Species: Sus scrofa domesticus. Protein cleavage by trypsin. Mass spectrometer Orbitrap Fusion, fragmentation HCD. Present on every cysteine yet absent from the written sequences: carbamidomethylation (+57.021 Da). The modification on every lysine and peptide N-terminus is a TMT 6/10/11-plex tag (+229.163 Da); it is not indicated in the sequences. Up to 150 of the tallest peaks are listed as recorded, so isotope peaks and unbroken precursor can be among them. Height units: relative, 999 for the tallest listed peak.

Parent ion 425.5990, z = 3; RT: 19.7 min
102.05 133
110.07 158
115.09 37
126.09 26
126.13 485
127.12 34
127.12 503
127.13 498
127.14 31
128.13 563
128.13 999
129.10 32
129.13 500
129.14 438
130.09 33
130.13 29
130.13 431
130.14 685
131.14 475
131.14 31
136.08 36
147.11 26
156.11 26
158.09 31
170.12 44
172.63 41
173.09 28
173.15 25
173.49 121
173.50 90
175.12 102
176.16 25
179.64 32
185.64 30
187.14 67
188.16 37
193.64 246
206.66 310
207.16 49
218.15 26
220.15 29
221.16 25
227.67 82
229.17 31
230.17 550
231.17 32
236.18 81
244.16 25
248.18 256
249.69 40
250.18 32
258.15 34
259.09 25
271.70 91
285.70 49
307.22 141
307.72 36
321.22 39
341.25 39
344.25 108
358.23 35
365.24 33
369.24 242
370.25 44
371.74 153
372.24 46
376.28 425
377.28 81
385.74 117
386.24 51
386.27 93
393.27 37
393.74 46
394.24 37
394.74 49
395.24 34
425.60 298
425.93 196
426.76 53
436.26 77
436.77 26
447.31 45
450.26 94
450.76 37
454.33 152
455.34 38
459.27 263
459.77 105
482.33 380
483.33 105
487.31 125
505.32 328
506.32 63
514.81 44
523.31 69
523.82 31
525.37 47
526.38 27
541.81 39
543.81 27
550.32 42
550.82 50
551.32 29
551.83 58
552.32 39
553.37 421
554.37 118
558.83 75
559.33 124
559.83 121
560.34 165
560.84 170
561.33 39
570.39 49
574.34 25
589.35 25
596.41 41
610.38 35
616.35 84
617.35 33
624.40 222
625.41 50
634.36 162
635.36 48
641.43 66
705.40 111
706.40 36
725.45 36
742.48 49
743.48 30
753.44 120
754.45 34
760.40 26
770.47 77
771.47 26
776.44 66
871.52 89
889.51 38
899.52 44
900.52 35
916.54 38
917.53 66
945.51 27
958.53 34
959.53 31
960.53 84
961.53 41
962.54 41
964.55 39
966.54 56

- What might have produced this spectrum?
  RIAAEEK
Posterior probability: 0.95

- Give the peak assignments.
  376.28 y1
505.32 y2
634.36 y3
705.40 y4
776.44 y5
889.51 y6
386.27 b1
193.64 b1++
250.18 b2++
570.39 b3
285.70 b3++
641.43 b4
321.22 b4++
770.47 b5
385.74 b5++
899.52 b6
450.26 b6++
487.31 y2-H2O
244.16 y2-H2O++
616.35 y3-H2O
482.33 b2-NH3
553.37 b3-NH3
624.40 b4-NH3
753.44 b5-NH3
742.48 a5
871.52 a6
425.60 prec+++
102.05 imm(E)
230.17 cleaved tag
126.13 reporter
127.12 reporter
127.12 reporter
127.13 reporter
127.14 reporter
128.13 reporter
128.13 reporter
129.13 reporter
129.14 reporter
130.13 reporter
130.13 reporter
130.14 reporter
131.14 reporter
131.14 reporter
231.17 cleaved tag isotope
377.28 y1 isotope
386.24 b5++ isotope
425.93 prec+++ isotope
450.76 b6++ isotope
483.33 b2-NH3 isotope
506.32 y2 isotope
554.37 b3-NH3 isotope
617.35 y3-H2O isotope
625.41 b4-NH3 isotope
635.36 y3 isotope
706.40 y4 isotope
743.48 a5 isotope
754.45 b5-NH3 isotope
771.47 b5 isotope
900.52 b6 isotope

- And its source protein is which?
  ATP synthase F(0) complex subunit e, mitochondrial (ATP5ME, Q9MYT8), residues 42 to 48 (other genes whose proteins hold it: 55).

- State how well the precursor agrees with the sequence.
  Calc. m/z 425.5993, error -0.6 ppm.